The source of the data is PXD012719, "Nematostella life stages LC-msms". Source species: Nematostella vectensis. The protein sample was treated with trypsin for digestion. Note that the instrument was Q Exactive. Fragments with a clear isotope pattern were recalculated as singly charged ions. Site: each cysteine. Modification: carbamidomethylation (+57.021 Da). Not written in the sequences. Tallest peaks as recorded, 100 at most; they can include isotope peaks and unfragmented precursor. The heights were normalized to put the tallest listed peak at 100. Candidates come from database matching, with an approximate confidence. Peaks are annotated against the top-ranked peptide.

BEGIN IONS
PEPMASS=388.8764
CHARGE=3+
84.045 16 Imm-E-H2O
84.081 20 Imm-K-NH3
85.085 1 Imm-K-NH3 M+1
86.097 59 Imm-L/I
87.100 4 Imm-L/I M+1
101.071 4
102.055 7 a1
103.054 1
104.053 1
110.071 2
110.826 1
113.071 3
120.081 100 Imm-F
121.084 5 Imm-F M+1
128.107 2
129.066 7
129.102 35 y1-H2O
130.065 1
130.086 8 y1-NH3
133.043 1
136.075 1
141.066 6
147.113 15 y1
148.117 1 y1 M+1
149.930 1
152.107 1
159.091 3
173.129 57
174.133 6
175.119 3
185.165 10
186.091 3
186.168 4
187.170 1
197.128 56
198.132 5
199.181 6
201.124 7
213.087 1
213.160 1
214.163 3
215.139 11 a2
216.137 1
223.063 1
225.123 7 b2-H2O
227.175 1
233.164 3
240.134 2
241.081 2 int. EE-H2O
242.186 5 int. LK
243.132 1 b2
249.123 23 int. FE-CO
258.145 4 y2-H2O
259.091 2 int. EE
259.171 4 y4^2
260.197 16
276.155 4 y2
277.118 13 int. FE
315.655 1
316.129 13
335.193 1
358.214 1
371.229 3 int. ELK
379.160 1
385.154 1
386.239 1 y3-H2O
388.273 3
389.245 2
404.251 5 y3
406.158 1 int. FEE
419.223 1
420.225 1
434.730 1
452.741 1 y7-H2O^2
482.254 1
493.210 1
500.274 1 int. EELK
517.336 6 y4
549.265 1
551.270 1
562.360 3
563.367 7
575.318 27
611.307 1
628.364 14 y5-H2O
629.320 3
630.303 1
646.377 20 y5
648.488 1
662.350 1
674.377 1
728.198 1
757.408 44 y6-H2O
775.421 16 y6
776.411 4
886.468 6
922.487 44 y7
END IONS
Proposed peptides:
* ELFEELKEK: 0.99
PTMs: none; Calculated mass: 1163.6074 Da; Share of listed intensity explained: 62%; Backbone bonds with an ion: 7 of 8; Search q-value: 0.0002; Observed mass: 1163.607 Da